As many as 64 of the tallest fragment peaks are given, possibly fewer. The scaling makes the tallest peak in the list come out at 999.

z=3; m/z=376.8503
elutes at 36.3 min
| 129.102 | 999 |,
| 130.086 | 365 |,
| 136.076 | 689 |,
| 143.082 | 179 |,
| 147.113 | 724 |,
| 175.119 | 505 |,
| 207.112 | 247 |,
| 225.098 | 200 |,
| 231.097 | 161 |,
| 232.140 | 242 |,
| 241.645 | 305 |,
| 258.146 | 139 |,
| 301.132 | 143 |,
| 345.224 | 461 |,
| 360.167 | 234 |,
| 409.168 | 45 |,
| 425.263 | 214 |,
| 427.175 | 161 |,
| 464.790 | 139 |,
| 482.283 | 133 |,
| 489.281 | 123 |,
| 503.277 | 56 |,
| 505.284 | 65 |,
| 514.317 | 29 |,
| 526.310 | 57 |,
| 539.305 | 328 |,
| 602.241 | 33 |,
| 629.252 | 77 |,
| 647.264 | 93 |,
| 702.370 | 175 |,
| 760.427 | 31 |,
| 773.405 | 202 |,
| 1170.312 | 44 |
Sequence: HSMAYGHIGR (0.99)
Precursor mass error: -0.3 ppm
Backbone bonds with an ion: 8 of 9
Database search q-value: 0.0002
Source protein: F-box DNA helicase 1 (FBH1, Q8NFZ0)
Location: 512-521
Species: Homo sapiens
Precursor neutral mass: 1127.529 Da
Ion assignments: 136.076: imm(Y), 175.119: y1, 225.098: b2, 232.140: y2, 241.645: y4^2+, 345.224: y3, 409.168: b4-18, 427.175: b4, 482.283: y4, 539.305: y5, 629.252: b6-18, 647.264: b6, 702.370: y6, 773.405: y7

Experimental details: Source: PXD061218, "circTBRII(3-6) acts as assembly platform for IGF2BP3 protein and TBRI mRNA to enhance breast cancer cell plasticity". The sample was taken from Homo sapiens. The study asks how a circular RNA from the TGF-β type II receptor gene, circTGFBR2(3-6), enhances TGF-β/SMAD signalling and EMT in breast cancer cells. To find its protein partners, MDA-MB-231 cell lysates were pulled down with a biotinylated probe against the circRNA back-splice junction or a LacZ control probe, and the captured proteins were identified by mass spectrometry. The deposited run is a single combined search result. Sample conditions: strain: MDA-MB-231; material: cell lysate; extract: RNA pull-down with biotinylated antisense probe, on-bead tryptic digest. Peptides were generated by digestion with trypsin. Acquisition: HCD on Orbitrap Exploris 480.